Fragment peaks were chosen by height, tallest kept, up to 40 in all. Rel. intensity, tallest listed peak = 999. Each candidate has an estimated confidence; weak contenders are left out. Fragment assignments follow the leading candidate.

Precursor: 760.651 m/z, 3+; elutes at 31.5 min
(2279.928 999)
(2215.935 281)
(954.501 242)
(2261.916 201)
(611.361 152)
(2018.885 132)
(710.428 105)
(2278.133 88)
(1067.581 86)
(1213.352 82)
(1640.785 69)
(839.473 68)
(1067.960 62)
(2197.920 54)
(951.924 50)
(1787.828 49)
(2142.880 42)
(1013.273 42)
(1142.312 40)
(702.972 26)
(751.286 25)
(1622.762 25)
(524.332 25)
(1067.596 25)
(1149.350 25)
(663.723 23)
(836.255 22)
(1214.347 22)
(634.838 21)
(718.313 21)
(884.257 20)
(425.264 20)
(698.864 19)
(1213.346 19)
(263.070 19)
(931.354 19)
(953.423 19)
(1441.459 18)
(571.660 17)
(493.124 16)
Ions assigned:
| m/z | ion |
|---|---|
| 425.26 | y3 +HLR |
| 524.33 | y4 +V |
| 611.36 | y5 +S |
| 710.43 | y6 +V |
| 839.47 | y7 +E |
| 954.50 | y8 +D |
| 1067.58 | y9 +I |
| 698.86 | y12++ +EEA |
| 1640.79 | y14 +DE |
| 1787.83 | y15 +M(+15.99) |
| 951.92 | y16++ +D |
| 263.07 | b2 +M(+15.99)D |
| 493.12 | b4 +DD |
| 1013.27 | b8 |
| 1142.31 | b9 +E |
| 1213.35 | b10 +A |
| 1441.46 | b12 +ID |
| 1622.76 | y14-H2O |
| 1149.35 | b10-CH4SO |
| 2279.93 | precursor |
| 1214.35 | b10 iso1 |
Matches:
1) M(+15.99)DDDM(+15.99)DEEEAIDEVSVHLR (prob. 99%)
Mods: oxidation on M1 and oxidation on M5; Calculated mass: 2278.9206 Da; Intensity explained: 66%; Cleavages seen: 14 of 18; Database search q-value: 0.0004; Observed mass: 2278.931 Da; Order not fixed by the main ion series: M1-D2, D6-E7, H17-R19

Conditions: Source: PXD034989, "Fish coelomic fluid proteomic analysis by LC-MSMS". The sample: organism: Oncorhynchus mykiss. Protease for the digest: trypsin. Measured on timsTOF Pro.